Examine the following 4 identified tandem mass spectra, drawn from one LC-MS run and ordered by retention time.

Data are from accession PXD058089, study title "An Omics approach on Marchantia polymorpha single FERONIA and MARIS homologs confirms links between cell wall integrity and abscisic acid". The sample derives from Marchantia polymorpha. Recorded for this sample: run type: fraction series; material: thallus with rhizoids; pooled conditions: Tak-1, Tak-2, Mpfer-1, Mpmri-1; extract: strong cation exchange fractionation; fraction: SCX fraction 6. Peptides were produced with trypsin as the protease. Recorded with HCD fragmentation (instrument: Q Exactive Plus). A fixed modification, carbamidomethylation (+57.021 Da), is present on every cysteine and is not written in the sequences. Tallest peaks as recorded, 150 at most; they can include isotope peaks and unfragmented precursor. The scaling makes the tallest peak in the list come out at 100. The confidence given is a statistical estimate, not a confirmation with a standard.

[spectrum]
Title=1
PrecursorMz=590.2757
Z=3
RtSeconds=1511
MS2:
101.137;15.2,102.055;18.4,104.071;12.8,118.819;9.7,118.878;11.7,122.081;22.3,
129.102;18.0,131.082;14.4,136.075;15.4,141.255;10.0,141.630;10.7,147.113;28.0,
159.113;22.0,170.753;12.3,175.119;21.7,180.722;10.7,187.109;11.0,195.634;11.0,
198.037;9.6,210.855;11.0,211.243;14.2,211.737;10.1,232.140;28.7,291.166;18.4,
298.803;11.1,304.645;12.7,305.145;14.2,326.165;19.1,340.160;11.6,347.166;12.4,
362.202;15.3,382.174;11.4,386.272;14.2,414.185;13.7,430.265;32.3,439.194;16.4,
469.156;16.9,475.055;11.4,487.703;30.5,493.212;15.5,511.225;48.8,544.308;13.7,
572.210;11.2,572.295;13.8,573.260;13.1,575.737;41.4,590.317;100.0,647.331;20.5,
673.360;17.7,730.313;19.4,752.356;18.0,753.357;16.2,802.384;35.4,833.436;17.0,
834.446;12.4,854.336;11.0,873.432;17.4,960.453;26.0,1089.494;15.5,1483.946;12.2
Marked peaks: 147.113 -> y1+ +K; 430.265 -> y4+ +PSV; 544.308 -> y5+ +N; 673.360 -> y6+ +E; 802.384 -> y7+ +E; 873.432 -> y8+ +A; 960.453 -> y9+ +S; 1089.494 -> y10+ +E; 511.225 -> b5+; 304.645 -> b6++ +P; 340.160 -> b7++ +A; 129.102 -> y1-H2O+; 493.212 -> b5-H2O+; 439.194 -> b9-H2O++; 102.055 -> E immonium; 305.145 -> b6++ M+1
What it could be: {"ATHSNPAESAEENPSVK selected as M+1": 0.99}
Mods: none
Chemical formula: C72H114N22O30
Share of listed intensity explained: 31%
Cleavages seen: 10 of 16

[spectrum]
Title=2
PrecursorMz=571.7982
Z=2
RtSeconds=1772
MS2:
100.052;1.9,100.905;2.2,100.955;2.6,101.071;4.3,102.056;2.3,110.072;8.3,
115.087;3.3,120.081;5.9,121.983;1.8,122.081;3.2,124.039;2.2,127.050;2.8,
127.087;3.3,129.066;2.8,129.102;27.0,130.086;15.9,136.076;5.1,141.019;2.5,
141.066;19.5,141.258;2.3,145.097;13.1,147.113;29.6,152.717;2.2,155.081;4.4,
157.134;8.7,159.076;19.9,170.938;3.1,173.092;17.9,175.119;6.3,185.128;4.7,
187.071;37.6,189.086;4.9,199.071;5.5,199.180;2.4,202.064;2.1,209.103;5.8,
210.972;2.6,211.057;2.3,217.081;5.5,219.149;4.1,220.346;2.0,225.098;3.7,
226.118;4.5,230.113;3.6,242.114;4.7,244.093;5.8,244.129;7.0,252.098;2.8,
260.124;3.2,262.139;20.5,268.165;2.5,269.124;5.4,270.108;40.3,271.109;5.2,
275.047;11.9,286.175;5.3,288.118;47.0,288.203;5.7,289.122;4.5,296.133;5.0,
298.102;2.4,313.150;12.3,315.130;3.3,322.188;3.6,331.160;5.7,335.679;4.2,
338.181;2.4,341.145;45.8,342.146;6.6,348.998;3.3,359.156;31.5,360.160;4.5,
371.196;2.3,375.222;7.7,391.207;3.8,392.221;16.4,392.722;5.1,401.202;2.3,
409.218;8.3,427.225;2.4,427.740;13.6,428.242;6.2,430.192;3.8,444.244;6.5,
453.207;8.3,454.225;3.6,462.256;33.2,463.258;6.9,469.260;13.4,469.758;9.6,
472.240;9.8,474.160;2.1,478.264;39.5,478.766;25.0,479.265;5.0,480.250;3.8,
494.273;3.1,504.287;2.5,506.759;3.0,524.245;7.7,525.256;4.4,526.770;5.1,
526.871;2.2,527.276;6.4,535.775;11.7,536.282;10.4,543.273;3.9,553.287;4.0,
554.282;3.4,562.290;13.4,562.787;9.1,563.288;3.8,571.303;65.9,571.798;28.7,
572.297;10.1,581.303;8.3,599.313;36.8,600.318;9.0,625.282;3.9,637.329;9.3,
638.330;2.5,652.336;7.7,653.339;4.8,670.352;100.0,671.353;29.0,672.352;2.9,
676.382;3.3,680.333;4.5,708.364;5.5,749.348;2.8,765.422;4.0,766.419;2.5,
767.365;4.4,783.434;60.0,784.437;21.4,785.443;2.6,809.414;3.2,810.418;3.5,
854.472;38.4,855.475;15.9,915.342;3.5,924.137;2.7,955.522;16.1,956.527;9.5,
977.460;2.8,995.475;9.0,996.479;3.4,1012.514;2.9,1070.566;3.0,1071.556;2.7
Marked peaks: 147.113 -> y1+ +K; 262.139 -> y2+ +D; 375.222 -> y3+ +L; 462.256 -> y4+ +S; 599.313 -> y5+ +H; 670.352 -> y6+ +A; 335.679 -> y6++; 783.434 -> y7+ +I; 392.221 -> y7++; 854.472 -> y8+ +A; 427.740 -> y8++; 955.522 -> y9+ +T; 478.264 -> y9++; 535.775 -> y10++ +D; 187.071 -> b2+ +AD; 288.118 -> b3+ +T; 359.156 -> b4+ +A; 472.240 -> b5+ +I; 543.273 -> b6+ +A; 680.333 -> b7+ +H; 767.365 -> b8+ +S; 995.475 -> b10+ +LD; 129.102 -> y1-H2O+; 130.086 -> y1-NH3+; 244.129 -> y2-H2O+; 444.244 -> y4-H2O+; 581.303 -> y5-H2O+; 652.336 -> y6-H2O+; 765.422 -> y7-H2O+; 469.260 -> y9-H2O++; 526.770 -> y10-H2O++; 270.108 -> b3-H2O+; 341.145 -> b4-H2O+; 454.225 -> b5-H2O+; 977.460 -> b10-H2O+; 159.076 -> a2+; 260.124 -> a3+; 331.160 -> a4+; 562.290 -> prec-H2O++; 145.097 -> internal-TA-CO; 155.081 -> internal-TA-H2O; 157.134 -> internal-AI-CO; 173.092 -> internal-TA; 185.128 -> internal-AI; 189.086 -> internal-DT-CO; 199.071 -> internal-DT-H2O; 209.103 -> internal-AH; 217.081 -> internal-DT; 225.098 -> internal-HS; 268.165 -> internal-TAI-H2O; 286.175 -> internal-TAI; 296.133 -> internal-AHS; 322.188 -> internal-IAH; 338.181 -> internal-HSL; 401.202 -> internal-DTAI; 409.218 -> internal-IAHS; 453.207 -> internal-HSLD; 110.072 -> H immonium; 271.109 -> b3-H2O+ M+1; 289.122 -> b3+ M+1; 342.146 -> b4-H2O+ M+1; 360.160 -> b4+ M+1; 392.722 -> y7++ M+1; 428.242 -> y8++ M+1; 463.258 -> y4+ M+1; 469.758 -> y9-H2O++ M+1; 478.766 -> y9++ M+1; 479.265 -> y9++ M+2; 527.276 -> y10-H2O++ M+1; 562.787 -> prec-H2O++ M+1; 563.288 -> prec-H2O++ M+2; 600.318 -> y5+ M+1; 653.339 -> y6-H2O+ M+1; 671.353 -> y6+ M+1; 672.352 -> y6+ M+2; 766.419 -> y7-H2O+ M+1; 784.437 -> y7+ M+1; 785.443 -> y7+ M+2; 855.475 -> y8+ M+1; 956.527 -> y9+ M+1; 996.479 -> b10+ M+1
What it could be: {"ADTAIAHSLDK selected as M+1": 0.99}
Mods: none
Chemical formula: C48H80N14O18
Share of listed intensity explained: 75%
Cleavages seen: 10 of 10

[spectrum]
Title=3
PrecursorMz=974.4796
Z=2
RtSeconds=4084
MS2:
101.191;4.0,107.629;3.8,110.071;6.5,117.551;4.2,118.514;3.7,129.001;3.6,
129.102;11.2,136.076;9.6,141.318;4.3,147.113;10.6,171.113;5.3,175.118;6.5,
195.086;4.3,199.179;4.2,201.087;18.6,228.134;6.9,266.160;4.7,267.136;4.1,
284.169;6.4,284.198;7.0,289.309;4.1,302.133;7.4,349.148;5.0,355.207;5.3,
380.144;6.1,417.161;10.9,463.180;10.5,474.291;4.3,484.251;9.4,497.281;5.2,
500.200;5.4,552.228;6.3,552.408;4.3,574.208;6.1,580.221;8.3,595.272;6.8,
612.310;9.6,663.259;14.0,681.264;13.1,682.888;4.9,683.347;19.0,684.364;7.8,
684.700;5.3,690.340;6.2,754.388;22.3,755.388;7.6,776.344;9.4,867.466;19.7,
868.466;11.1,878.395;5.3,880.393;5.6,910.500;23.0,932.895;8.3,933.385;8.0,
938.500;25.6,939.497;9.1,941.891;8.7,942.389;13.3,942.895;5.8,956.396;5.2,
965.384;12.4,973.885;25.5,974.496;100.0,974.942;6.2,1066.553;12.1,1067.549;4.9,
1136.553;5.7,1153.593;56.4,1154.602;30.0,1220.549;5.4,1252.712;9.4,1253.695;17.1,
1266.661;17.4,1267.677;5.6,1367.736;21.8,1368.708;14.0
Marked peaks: 147.113 -> y1+ +K; 284.169 -> y2+ +H; 355.207 -> y3+ +A; 484.251 -> y4+ +E; 612.310 -> y5+ +Q; 683.347 -> y6+ +A; 754.388 -> y7+ +A; 867.466 -> y8+ +L; 938.500 -> y9+ +A; 1066.553 -> y10+ +Q; 1153.593 -> y11+ +S; 1266.661 -> y12+ +I; 1367.736 -> y13+ +T; 684.364 -> y13++; 201.087 -> b2+ +AE; 302.133 -> b3+ +T; 417.161 -> b4+ +D; 580.221 -> b5+ +Y; 681.264 -> b6+ +T; 129.102 -> y1-H2O+; 266.160 -> y2-H2O+; 595.272 -> y5-NH3+; 1136.553 -> y11-NH3+; 663.259 -> b6-H2O+; 776.344 -> b7-H2O+; 552.228 -> a5+; 380.144 -> internal-TDY; 110.071 -> H immonium; 136.076 -> Y immonium; 755.388 -> y7+ M+1; 868.466 -> y8+ M+1; 939.497 -> y9+ M+1; 1067.549 -> y10+ M+1; 1154.602 -> y11+ M+1
What it could be: {"AETDYTISQALAAQEAHK selected as M+1": 0.99}
Mods: none
Chemical formula: C83H131N23O31
Share of listed intensity explained: 53%
Cleavages seen: 16 of 17

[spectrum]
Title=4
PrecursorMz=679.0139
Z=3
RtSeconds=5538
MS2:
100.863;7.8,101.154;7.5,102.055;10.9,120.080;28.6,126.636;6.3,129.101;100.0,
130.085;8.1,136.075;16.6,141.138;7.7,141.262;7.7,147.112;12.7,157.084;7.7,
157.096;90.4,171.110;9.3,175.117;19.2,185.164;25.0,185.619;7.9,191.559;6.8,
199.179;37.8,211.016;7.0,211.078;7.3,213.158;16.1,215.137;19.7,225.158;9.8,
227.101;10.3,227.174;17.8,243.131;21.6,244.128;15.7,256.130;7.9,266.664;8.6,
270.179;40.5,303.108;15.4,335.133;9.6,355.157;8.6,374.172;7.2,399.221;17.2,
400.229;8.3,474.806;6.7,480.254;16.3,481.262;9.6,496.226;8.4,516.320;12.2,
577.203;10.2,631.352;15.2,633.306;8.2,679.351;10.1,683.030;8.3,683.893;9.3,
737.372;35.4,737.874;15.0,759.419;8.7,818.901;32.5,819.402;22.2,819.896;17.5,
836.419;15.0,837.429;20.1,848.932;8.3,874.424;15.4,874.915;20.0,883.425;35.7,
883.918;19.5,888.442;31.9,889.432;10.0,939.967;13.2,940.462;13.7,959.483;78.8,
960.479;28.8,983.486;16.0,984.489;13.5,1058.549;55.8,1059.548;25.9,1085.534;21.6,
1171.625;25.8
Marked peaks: 175.117 -> y1+ +R; 516.320 -> y4+ +NVK; 631.352 -> y5+ +D; 888.442 -> y7+ +EQ; 959.483 -> y8+ +A; 1058.549 -> y9+ +V; 1171.625 -> y10+ +L; 737.372 -> y13++ +GNM; 818.901 -> y14++ +Y; 883.425 -> y15++ +E; 939.967 -> y16++ +L; 157.096 -> b1+ +[Carbamyl]-L; 270.179 -> b2+ +L; 399.221 -> b3+ +E; 874.424 -> y15-H2O++; 874.915 -> y15-NH3++; 129.101 -> a1+; 171.110 -> internal-VA; 185.164 -> internal-LV-CO; 213.158 -> internal-LV; 215.137 -> internal-LE-CO; 243.131 -> internal-LE; 303.108 -> internal-GNM; 335.133 -> internal-YGN; 102.055 -> E immonium; 136.075 -> Y immonium; 400.229 -> b3+ M+1; 737.874 -> y13++ M+1; 819.402 -> y14++ M+1; 819.896 -> y14++ M+2; 940.462 -> y16++ M+1; 960.479 -> y8+ M+1; 1059.548 -> y9+ M+1
What it could be: {"[Carbamyl]-LLEYGNMLVAEQDNVKR": 0.85}
Mods: carbamylation on the N-terminus
Chemical formula: C87H143N25O29S
Share of listed intensity explained: 66%
Cleavages seen: 11 of 16